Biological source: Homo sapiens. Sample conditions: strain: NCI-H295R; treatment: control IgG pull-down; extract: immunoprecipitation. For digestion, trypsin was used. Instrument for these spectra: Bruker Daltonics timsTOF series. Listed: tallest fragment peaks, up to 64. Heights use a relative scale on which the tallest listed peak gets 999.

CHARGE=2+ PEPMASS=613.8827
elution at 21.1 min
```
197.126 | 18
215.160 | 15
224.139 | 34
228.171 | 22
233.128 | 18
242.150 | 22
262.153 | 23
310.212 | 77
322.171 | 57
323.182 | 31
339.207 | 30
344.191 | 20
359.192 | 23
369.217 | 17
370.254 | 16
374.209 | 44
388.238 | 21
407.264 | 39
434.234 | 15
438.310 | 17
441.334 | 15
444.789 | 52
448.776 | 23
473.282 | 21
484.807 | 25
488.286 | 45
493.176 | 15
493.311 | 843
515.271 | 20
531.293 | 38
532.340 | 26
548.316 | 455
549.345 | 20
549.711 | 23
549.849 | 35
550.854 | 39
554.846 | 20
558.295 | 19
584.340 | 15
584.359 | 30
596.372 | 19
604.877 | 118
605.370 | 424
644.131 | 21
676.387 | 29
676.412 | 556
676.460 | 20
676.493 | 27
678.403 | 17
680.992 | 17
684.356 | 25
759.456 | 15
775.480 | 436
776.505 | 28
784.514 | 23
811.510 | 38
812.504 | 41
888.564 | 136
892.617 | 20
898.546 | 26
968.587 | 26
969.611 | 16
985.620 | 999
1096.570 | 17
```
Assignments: {"224.139": "b2-18", "228.171": "internal VK", "242.150": "b2", "310.212": "internal PLV", "322.171": "b3-17", "339.207": "b3", "374.209": "internal PYL", "388.238": "y6^2+", "434.234": "y3-17", "444.789": "y7^2+", "484.807": "y8-17^2+", "488.286": "internal VKPY", "493.311": "y8^2+", "531.293": "y4-17", "548.316": "y4", "549.849": "y9^2+", "604.877": "prec-18^2+", "605.370": "prec-17^2+", "676.412": "y5", "775.480": "y6", "776.505": "b7", "888.564": "y7", "968.587": "y8-17", "985.620": "y8"}
Best match: QLPLVKPYLR
Estimated confidence: 0.99
Mods: none
Formula: C59H99N15O13
Theoretical neutral mass: 1225.7547 Da
Error: -3.1 ppm
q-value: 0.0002
Neutral mass: 1225.751 Da
Order not fixed by the main ion series: Y8-R10